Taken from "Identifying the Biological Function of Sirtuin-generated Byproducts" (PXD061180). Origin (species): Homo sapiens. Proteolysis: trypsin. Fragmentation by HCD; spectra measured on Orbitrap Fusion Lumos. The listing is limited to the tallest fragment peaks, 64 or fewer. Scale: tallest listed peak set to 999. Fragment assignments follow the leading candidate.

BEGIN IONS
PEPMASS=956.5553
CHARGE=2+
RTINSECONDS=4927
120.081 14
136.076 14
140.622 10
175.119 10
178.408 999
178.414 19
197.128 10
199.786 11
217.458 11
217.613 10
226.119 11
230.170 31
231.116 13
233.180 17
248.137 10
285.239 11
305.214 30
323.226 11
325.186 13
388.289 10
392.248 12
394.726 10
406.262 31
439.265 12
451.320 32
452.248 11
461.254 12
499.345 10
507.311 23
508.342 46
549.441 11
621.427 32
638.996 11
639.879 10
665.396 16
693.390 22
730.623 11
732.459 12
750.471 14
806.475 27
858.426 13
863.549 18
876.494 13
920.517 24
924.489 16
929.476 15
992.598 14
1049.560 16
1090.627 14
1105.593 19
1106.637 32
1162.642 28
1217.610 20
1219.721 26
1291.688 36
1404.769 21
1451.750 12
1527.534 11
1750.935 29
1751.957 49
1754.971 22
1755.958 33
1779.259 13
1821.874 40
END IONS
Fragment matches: y1 +K[TMTpro] 451.320; y2 +G 508.342; y3 +L 621.427; y4 +E 750.471; y5 +L 863.549; y6 +E 992.598; y7 +N 1106.637; y8 +I 1219.721; b1 +[TMTpro]-T 406.262; b2 +T 507.311; b3 +W 693.390; b4 +I 806.475; b5 +N 920.517; b6 +E 1049.560; b7 +L 1162.642; b8 +E 1291.688; b9 +L 1404.769; y4-H2O 732.459; a3 665.396; whole tag 305.214
Best hit: [TMTpro]-TTWINELELGK[TMTpro], probability 0.99
Formula: C75[13C]14H144N16[15N]4O25
Calculated mass: 1911.0963 Da
Mass error: -0.1 ppm
Share of listed intensity explained: 23%
Backbone bonds with an ion: 10 of 10
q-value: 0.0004
Protein: Fanconi anemia group J protein (BRIP1, Q9BX63)
Residues: 1215-1225
Taxon: Homo sapiens
Neutral mass: 1911.096 Da